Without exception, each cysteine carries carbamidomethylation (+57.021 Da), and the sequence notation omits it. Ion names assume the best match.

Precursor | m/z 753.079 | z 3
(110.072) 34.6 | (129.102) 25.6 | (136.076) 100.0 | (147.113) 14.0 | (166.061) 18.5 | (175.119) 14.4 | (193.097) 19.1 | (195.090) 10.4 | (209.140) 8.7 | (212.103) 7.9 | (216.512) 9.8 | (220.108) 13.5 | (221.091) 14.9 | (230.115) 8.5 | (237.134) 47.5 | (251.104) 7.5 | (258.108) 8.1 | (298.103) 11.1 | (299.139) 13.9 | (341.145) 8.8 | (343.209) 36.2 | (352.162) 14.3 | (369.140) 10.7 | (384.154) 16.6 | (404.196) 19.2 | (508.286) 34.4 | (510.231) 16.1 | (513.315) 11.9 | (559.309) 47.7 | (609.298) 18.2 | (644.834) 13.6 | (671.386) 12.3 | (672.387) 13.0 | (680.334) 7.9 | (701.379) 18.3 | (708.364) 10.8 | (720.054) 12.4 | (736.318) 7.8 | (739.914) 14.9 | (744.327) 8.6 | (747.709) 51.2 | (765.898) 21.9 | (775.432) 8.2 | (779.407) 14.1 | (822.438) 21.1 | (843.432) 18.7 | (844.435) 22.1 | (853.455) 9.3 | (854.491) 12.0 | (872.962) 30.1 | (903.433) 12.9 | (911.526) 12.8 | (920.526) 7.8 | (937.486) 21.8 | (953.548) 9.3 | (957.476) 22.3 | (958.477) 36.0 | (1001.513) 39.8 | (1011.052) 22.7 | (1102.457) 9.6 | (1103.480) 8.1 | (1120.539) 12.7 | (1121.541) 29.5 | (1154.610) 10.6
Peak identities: {"147.113": "y1+", "559.309": "y5+", "854.491": "y8+", "911.526": "y9+", "1154.610": "y11+", "739.914": "y14++", "775.432": "y15++", "953.548": "y19++", "1011.052": "y20++", "720.054": "y21+++", "237.134": "b2+", "352.162": "b3+", "510.231": "b5+", "609.298": "b6+", "708.364": "b7+", "779.407": "b8+", "129.102": "y1-H2O+", "209.140": "a2+", "110.072": "imm. H"}
Assignment: VHDSAVVAPVKN(deam)QGPVVPESVK
ID confidence: 0.90
Lower-ranked matches: VHDSAVVAPVKNQ(deam)GPVVPESVK, 0.10
Modified residues: deamidation on N12; Calculated monoisotopic mass: 2256.2114 Da; Cleavages seen: 12 of 21; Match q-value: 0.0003; Measured neutral mass: 2256.215 Da

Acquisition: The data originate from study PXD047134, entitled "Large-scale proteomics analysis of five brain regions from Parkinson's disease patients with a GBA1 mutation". Origin (species): Homo sapiens. Recorded for this sample: material: brain tissue; clinical group: idiopathic Parkinson's disease. Digestion: trypsin. Fragmentation was carried out by HCD, with Q Exactive HF as the instrument.